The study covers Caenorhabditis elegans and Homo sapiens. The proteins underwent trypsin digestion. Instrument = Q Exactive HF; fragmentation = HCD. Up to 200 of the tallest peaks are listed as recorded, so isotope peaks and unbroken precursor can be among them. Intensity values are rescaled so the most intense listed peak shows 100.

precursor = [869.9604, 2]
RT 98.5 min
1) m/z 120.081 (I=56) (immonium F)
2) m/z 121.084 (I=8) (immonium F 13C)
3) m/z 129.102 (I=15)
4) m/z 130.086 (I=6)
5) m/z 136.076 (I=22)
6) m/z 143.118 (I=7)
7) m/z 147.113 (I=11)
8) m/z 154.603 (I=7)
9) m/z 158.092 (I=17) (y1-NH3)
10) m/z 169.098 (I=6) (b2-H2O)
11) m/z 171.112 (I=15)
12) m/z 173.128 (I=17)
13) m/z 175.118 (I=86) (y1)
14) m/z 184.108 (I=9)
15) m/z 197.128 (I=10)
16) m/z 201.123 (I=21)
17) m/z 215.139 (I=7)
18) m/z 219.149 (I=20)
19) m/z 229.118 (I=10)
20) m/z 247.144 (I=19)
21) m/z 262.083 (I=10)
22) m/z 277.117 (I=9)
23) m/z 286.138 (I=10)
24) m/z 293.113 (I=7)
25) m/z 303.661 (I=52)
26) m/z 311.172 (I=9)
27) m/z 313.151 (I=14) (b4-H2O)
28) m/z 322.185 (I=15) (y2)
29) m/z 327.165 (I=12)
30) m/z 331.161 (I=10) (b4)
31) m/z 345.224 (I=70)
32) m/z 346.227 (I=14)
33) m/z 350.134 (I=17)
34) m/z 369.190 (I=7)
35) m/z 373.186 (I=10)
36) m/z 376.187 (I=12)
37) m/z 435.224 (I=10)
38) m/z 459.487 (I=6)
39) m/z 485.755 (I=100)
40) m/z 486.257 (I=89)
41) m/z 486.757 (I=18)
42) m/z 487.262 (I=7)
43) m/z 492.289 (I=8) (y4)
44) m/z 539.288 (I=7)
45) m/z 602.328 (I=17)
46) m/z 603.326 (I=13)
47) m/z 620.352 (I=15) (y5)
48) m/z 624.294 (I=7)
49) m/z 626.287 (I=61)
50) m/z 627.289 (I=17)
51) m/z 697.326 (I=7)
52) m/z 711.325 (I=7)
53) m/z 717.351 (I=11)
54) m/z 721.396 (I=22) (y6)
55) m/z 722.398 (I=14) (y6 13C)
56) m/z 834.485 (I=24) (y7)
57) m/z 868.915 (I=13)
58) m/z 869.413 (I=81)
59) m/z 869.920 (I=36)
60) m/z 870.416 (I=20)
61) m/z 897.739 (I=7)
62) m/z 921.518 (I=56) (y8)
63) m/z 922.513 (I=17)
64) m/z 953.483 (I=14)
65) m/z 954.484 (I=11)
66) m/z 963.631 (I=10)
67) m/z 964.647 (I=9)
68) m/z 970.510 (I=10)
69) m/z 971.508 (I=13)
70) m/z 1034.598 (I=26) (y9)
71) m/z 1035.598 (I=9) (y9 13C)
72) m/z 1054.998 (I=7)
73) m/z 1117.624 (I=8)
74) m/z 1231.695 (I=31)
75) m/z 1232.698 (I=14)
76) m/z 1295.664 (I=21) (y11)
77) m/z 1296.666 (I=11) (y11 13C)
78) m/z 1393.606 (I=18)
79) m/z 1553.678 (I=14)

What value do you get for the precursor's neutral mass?
The calculation (m/z − 1.00728) × 2 returns 1737.906 Da.

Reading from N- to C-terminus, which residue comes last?
R, arginine.

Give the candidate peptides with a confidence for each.
VSGSINM[Oxidation]LSLTQGLFR (near certain, 99%)

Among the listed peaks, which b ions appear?
b4.

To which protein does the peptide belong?
Small ribosomal subunit protein uS5m (MRPS5, P82675, Homo sapiens), residues 336 to 351.

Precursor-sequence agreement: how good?
The theoretical m/z is 869.9615, which gives an error of -1.2 ppm.